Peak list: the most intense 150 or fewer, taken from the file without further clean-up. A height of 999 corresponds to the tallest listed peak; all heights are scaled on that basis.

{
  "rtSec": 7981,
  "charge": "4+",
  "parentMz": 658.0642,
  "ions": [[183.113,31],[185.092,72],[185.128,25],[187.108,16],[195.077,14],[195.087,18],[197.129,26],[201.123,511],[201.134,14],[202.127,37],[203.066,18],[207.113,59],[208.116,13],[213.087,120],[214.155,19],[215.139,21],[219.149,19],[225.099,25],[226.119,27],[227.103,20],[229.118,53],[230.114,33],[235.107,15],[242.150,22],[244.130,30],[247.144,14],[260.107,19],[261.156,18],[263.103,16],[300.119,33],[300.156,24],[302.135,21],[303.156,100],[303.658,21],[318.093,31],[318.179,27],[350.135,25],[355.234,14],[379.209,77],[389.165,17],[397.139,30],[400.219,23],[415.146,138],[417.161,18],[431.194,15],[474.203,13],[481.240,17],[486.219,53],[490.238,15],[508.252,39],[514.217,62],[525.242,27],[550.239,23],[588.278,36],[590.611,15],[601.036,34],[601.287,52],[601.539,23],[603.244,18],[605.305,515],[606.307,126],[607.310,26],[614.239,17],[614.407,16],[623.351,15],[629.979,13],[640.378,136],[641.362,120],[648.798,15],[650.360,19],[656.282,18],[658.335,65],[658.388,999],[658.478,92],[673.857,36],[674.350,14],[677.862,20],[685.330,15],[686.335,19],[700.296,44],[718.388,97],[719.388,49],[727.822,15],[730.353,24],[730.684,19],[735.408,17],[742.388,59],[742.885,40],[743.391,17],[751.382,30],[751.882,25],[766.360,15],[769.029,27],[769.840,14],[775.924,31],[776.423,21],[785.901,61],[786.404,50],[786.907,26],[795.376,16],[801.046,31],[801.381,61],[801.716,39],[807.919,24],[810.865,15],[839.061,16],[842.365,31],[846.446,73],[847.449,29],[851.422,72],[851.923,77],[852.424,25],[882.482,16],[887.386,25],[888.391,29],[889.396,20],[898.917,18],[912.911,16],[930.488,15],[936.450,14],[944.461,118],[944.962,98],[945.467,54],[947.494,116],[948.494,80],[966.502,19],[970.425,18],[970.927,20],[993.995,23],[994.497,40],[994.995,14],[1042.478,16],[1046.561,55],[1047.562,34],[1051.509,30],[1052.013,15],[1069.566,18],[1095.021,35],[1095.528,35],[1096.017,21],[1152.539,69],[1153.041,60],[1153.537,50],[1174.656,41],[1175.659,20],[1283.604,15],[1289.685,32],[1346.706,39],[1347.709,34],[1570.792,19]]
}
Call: DIPDSDVWMSHGDKVTQLPEGFR, 0.99
PTMs: none | Formula: C115H173N31O38S | Explained intensity: 61% | Bonds covered: 19 of 22 | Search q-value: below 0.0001 | From protein: GMP synthase [glutamine-hydrolyzing] (guaA, Q8KFZ5) | Protein positions: 125-147 | Species: Chlorobaculum tepidum | Residues the ladder does not order: D1-I2, G21-R23
Labelled peaks: y(3) +GFR 379.209; y(4) +E 508.252; y(5) +P 605.305; y(5)++ 303.156; y(6) +L 718.388; y(7) +Q 846.446; y(8) +T 947.494; y(9) +V 1046.561; y(10) +K 1174.656; y(11) +D 1289.685; y(12) +G 1346.706; y(12)++ 673.857; y(13)++ +H 742.388; y(14) +S 1570.792; y(14)++ 785.901; y(15)++ +M 851.422; y(16)++ +W 944.461; y(16)+++ 629.979; y(17)++ +V 993.995; y(18)++ +D 1051.509; y(19)++ +S 1095.021; y(19)+++ 730.353; y(20)++ +D 1152.539; y(21)+++ +P 801.046; y(21)++++ 601.036; b(2) +DI 229.118; y(4)-H2O 490.238; y(5)-NH3 588.278; a(2) 201.123; internal-PD-CO 185.092; internal-HG 195.087; internal-DS 203.066; internal-PD 213.087; internal-QL-CO 214.155; internal-SH 225.099; internal-PE 227.103; internal-TQ 230.114; internal-QL 242.150; internal-DK 244.130; internal-PDS 300.119; internal-SDV 302.135; internal-DSD 318.093; internal-GDKV 400.219; internal-PDSD 415.146; internal-DSDV 417.161; internal-PEGF 431.194; internal-PDSDV 514.217; internal-PDSDVW 700.296; a(2) 13C 202.127; y(5)++ 13C 303.658; y(21)++++ 13C 601.287; y(21)++++ 13C2 601.539; y(5) 13C 606.307; y(5) 13C2 607.310; y(6) 13C 719.388; y(19)+++ 13C 730.684; y(13)++ 13C 742.885; y(13)++ 13C2 743.391; y(14)++ 13C 786.404; y(14)++ 13C2 786.907; y(21)+++ 13C 801.381; y(21)+++ 13C2 801.716; y(7) 13C 847.449; y(15)++ 13C 851.923; y(15)++ 13C2 852.424; y(16)++ 13C 944.962; y(16)++ 13C2 945.467; y(8) 13C 948.494; y(17)++ 13C 994.497; y(17)++ 13C2 994.995; y(9) 13C 1047.562; y(18)++ 13C 1052.013; y(19)++ 13C 1095.528; y(20)++ 13C 1153.041; y(20)++ 13C2 1153.537; y(10) 13C 1175.659; y(12) 13C 1347.709

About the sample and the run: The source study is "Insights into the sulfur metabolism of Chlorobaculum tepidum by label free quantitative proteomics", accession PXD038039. Sample origin: Chlorobaculum tepidum TLS. The sample: material: whole cell lysate; time: 20 hours post incubation. Proteins were digested with trypsin. Fragmented using HCD.